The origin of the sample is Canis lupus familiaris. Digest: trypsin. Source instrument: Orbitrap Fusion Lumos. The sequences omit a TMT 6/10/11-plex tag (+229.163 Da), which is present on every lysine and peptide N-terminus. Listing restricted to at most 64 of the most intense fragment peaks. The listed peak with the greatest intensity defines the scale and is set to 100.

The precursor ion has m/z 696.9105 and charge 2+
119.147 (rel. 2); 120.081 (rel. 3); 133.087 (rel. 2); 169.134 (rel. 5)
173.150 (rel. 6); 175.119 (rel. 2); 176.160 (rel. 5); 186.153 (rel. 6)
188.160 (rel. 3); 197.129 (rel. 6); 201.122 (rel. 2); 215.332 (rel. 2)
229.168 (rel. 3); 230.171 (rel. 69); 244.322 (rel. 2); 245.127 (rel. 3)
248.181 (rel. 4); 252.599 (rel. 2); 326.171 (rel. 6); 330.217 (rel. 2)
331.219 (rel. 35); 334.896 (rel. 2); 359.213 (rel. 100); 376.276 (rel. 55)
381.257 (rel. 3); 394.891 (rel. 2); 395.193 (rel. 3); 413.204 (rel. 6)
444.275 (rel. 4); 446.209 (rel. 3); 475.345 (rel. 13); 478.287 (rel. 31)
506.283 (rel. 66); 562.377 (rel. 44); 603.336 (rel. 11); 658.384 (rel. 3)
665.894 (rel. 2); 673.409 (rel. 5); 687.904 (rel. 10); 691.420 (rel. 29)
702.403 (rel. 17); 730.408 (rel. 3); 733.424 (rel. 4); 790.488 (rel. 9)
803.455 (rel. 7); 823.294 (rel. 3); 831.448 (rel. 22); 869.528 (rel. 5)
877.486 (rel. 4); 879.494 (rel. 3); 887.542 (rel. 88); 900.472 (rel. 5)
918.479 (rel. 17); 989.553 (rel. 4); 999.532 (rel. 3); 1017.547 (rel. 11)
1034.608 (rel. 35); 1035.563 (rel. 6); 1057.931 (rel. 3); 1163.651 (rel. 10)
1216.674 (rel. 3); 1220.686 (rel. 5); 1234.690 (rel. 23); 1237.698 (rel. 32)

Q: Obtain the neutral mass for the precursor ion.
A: Using (m/z − 1.00728) × 2, the mass is 1391.806 Da.

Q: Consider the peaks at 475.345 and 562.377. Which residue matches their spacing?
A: Taking the difference yields 87.032, in agreement with serine (S), residue mass 87.032.

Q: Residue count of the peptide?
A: Its length is 8 residues.

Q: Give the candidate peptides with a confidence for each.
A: EFPVESVK 0.99

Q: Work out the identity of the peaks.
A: 120.081 (imm F); 169.134 (internal PV-28); 197.129 (internal PV); 230.171 (whole tag); 245.127 (internal FP); 326.171 (internal PVE); 331.219 (a1); 359.213 (b1); 376.276 (y1); 413.204 (internal PVES); 444.275 (y6^2); 475.345 (y2); 478.287 (a2); 506.283 (b2); 562.377 (y3); 603.336 (b3); 673.409 (y4-18); 687.904 (prec-18^2); 691.420 (y4); 702.403 (b4); 790.488 (y5); 803.455 (a5); 831.448 (b5); 869.528 (y6-18); 887.542 (y6); 900.472 (b6-18); 918.479 (b6); 989.553 (a7); 999.532 (b7-18); 1017.547 (b7); 1034.608 (y7)

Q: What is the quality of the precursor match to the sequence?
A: The calculated m/z comes out at 696.9106, for an error of -0.1 ppm.

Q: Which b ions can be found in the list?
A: b1, b2, b3, b4, b5, b6 and b7.

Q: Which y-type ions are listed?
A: y1, y2, y3, y4, y5, y6 and y7.